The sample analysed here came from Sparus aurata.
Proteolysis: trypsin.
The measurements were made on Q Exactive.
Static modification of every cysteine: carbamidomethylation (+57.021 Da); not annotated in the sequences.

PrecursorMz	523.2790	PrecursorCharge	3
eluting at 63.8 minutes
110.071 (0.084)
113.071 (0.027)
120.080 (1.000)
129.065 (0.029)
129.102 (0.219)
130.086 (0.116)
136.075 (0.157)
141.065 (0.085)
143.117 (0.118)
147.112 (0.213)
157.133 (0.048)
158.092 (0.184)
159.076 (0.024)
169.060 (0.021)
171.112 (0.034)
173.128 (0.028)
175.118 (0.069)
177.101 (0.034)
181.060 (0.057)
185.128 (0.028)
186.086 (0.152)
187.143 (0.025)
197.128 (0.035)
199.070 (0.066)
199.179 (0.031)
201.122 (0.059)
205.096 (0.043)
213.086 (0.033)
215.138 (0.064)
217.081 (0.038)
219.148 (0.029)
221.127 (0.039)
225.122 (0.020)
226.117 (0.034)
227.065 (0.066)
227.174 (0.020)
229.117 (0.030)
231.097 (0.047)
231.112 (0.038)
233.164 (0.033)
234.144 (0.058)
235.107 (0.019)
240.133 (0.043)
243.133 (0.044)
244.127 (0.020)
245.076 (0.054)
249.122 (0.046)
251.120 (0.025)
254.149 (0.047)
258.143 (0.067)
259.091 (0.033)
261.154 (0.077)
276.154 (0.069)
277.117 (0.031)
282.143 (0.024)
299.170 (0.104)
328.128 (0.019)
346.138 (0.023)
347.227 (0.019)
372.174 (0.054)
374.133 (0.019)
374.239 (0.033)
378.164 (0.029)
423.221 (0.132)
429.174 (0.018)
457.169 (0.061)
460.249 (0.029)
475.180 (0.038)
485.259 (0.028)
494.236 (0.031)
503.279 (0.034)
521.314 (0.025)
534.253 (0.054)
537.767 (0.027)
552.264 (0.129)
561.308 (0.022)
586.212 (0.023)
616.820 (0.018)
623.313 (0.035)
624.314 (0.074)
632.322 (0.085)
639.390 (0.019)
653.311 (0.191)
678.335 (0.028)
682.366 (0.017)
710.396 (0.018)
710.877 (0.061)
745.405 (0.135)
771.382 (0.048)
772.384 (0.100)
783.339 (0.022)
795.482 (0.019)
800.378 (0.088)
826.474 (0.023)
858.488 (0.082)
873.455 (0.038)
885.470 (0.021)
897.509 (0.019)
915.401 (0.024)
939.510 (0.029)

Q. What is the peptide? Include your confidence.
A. FGLESHAHTIQISK
Match probability: 99%

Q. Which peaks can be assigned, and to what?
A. y1 = 147.112, y2 = 234.144, y3 = 347.227, y7 = 826.474, y8 = 897.509, y10^2 = 561.308, y12^2 = 682.366, y13^2 = 710.877, b2 = 205.096, b5 = 534.253, y1-H2O = 129.102, y1-NH3 = 130.086, y11-H2O^2 = 616.820, a2 = 177.101, immonium H = 110.071, immonium F = 120.080

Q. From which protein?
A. ATP-binding cassette sub-family F member 1 (ABCF1, A0A671U290), residues 735 to 748.

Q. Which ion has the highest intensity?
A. At m/z 120.080 the ion is immonium F, which denotes the immonium ion of phenylalanine.